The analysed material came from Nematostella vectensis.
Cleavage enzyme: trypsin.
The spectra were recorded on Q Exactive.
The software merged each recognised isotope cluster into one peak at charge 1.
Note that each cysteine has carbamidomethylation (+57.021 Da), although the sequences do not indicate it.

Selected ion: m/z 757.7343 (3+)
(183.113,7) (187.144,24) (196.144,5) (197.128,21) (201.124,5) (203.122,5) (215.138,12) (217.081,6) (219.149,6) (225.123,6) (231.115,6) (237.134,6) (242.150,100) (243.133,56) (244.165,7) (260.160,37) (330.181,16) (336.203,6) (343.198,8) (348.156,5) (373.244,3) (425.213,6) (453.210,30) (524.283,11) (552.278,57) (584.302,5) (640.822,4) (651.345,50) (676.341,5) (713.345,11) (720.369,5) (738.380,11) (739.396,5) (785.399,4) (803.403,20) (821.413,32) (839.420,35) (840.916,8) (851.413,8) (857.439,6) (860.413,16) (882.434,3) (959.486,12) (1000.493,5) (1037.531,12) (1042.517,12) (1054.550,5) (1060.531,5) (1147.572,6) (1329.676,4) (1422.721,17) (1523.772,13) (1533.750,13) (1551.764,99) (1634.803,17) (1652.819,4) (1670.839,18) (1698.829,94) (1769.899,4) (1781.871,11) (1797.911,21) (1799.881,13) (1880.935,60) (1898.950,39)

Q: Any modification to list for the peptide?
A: The answer is no.

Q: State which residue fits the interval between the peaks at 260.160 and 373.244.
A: Subtraction gives 113.084, which matches the residue mass of leucine or isoleucine (L/I) (113.084).

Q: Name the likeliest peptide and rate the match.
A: SEVHVVSTPTKDAAEFVTIQL (firm)

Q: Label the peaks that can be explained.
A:
183.113  int. VT-H2O
187.144  int. TI-CO
197.128  int. TI-H2O
201.124  int. VT
215.138  int. TI
217.081  b2
237.134  int. VH
242.150  y2-H2O
243.133  y2-NH3
260.160  y2
336.203  int. VHV
343.198  int. TIQ
348.156  int. AEF
373.244  y3
425.213  a4
453.210  b4
524.283  a5
552.278  b5
584.302  int. PTKDAA
640.822  b12 2+
651.345  b6
676.341  b13 2+
720.369  b7-H2O
738.380  b7
821.413  b8-H2O
839.420  b8
840.916  b16-H2O 2+
1037.531  b10
1422.721  b14
1523.772  a15
1533.750  b15-H2O
1551.764  b15
1670.839  a16
1698.829  b16
1769.899  a17
1797.911  b17
1880.935  b18-H2O
1898.950  b18

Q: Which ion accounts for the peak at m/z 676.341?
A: Assignment for m/z 676.341: b13 2+, i.e. the first 13 residues (SEVHVVSTPTKDA), charge 2+.

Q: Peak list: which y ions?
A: y2 and y3.